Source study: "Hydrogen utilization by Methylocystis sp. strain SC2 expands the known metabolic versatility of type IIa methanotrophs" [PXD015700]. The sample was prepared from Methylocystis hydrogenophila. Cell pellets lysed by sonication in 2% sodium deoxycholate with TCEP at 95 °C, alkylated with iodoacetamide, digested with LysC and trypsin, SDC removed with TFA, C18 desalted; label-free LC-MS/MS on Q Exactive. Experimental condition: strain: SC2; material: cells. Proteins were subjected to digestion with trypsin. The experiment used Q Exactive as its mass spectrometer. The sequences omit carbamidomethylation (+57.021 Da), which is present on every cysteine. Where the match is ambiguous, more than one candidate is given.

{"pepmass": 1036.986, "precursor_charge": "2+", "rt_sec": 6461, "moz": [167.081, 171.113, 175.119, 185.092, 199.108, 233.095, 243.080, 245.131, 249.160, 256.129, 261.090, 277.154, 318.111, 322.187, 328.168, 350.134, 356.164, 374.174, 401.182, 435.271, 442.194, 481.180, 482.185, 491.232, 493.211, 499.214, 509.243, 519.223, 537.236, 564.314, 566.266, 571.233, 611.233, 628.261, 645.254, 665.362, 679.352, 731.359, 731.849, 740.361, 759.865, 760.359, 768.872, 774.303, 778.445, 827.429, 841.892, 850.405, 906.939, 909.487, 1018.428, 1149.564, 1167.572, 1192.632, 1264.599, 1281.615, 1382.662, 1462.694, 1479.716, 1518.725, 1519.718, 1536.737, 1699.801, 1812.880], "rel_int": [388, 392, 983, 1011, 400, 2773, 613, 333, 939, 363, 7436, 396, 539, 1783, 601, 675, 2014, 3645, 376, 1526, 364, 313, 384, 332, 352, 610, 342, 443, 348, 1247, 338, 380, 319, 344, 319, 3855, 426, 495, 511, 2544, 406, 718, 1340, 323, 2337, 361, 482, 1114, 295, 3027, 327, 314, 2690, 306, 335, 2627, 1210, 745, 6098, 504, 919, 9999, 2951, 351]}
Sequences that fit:
  EMLYGPTNEEMITEIFR (0.99)
PTMs: none
Chemical formula: C91H141N21O30S2
Theoretical neutral mass: 2071.9595 Da
Intensity explained: 89%
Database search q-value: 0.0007
Measured neutral mass: 2071.957 Da
Assigned peaks:
y1 175.119
y2 322.187
y3 435.271
y4 564.314
y5 665.362
y6 778.445
y7 909.487
y9 1167.572
y10 1281.615
y11 1382.662
y12 1479.716
y12++ 740.361
y13 1536.737
y13++ 768.872
y14 1699.801
y14++ 850.405
y15 1812.880
y15++ 906.939
b2 261.090
b3 374.174
b4 537.236
y9-H2O 1149.564
y10-NH3 1264.599
y12-NH3 1462.694
y12-H2O++ 731.359
y12-NH3++ 731.849
y13-H2O 1518.725
y13-NH3 1519.718
y13-H2O++ 759.865
y13-NH3++ 760.359
y14-NH3++ 841.892
b2-H2O 243.080
b3-H2O 356.164
b4-H2O 519.223
a2 233.095
a4 509.243
internal PT-CO 171.113
internal PT 199.108
internal ML 245.131
internal LY-CO 249.160
internal GPT 256.129
internal LY 277.154
internal PTNE 442.194
internal PTNEE 571.233